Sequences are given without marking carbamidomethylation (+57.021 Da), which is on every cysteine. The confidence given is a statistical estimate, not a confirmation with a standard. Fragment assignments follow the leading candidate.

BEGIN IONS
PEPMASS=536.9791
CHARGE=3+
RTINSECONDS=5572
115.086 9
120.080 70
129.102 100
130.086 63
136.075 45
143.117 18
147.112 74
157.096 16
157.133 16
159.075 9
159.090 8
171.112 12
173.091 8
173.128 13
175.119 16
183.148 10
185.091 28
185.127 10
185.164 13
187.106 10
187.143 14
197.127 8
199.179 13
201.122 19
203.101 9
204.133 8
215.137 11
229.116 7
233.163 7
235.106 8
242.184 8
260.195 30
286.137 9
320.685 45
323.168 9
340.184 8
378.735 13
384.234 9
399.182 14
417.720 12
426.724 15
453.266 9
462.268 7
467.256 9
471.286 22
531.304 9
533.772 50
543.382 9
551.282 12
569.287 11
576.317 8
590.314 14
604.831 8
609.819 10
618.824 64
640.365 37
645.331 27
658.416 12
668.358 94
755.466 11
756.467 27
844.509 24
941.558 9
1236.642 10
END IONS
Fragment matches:
147.112: y1
260.195: y2
187.143: y3 2+
543.382: y5
658.416: y6
844.509: y8
941.558: y9
471.286: y9 2+
384.234: b4
531.304: b5
668.358: b6
426.724: b8 2+
533.772: b10 2+
590.314: b11 2+
1236.642: b12
618.824: b12 2+
129.102: y1-H2O
130.086: y1-NH3
242.184: y2-H2O
604.831: y11-NH3 2+
417.720: b8-H2O 2+
467.256: b9-H2O 2+
609.819: b12-H2O 2+
640.365: a6
143.117: int(GL-CO)
157.096: int(PS-CO)
171.112: int(GL)
185.091: int(PS)
187.106: int(SV)
201.122: int(N[Deamidated]L-CO)
229.116: int(N[Deamidated]L)
286.137: int(N[Deamidated]LG)
569.287: int(PSVN[Deamidated]LG)
120.080: F immonium
Putative peptide: GGLRFHPSVN[Deamidated]LGIIK [very high]
Modifications: deamidation on N10
Molecular formula: C74H121N21O19
Error: +0.4 ppm
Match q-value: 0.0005
Observed mass: 1607.915 Da
Order taken from the database: G1-R4

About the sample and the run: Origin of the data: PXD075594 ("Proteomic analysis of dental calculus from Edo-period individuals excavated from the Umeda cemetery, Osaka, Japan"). Experimental condition: organism: Homo sapiens; material: dental calculus (archaeological). Digested with trypsin. The fragmentation method was HCD, and the measurements were made on Q Exactive Plus.